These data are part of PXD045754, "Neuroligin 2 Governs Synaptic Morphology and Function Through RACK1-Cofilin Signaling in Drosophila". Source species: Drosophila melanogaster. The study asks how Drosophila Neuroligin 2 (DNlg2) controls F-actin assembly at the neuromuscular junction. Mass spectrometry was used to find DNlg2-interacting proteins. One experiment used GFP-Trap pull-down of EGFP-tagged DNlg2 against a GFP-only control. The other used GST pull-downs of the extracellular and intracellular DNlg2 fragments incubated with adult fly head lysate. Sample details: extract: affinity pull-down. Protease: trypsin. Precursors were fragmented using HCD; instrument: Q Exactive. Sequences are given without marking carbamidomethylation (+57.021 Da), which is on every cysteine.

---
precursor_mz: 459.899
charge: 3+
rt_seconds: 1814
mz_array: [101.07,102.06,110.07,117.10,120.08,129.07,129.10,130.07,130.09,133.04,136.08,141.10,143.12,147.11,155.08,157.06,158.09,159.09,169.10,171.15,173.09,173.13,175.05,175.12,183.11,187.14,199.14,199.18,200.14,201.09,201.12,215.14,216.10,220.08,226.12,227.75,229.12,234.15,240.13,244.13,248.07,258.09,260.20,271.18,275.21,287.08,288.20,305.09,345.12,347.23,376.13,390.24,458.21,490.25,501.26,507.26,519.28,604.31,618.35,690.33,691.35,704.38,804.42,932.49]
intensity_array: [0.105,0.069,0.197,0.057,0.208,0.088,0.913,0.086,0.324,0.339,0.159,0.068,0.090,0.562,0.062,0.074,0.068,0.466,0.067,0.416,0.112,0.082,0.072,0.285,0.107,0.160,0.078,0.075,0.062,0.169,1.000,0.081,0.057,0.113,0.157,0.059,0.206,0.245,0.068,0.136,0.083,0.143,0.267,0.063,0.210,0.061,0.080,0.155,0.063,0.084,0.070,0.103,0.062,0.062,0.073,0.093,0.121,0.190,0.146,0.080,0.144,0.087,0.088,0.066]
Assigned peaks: 147.11: y1 +K, 275.21: y2 +K, 390.24: y3 +D, 519.28: y4 +E, 618.35: y5 +V, 804.42: y6 +W, 932.49: y8 +GA, 199.14: b2 +VV, 129.10: y1-H2O, 130.09: y1-NH3, 501.26: y4-H2O, 171.15: a2, 216.10: int SGA, 287.08: int CSG-H2O, 305.09: int CSG, 376.13: int CSGA, 102.06: immonium E, 133.04: immonium C(cam), 159.09: immonium W
Candidates, best first:
- VVCSGAWVEDKK (confidence 0.99)
Chemical formula: C60H96N16O19S | Theoretical neutral mass: 1376.6758 Da | Intensity explained: 42% | Cleavages seen: 8 of 11 | Protein match: Trehalose 6-phosphate phosphatase (Tppl, Q9VM18) | Position in protein: 131-142 | Neutral mass: 1376.675 Da | Residues whose order the peaks leave open: C3-S4, G5-A6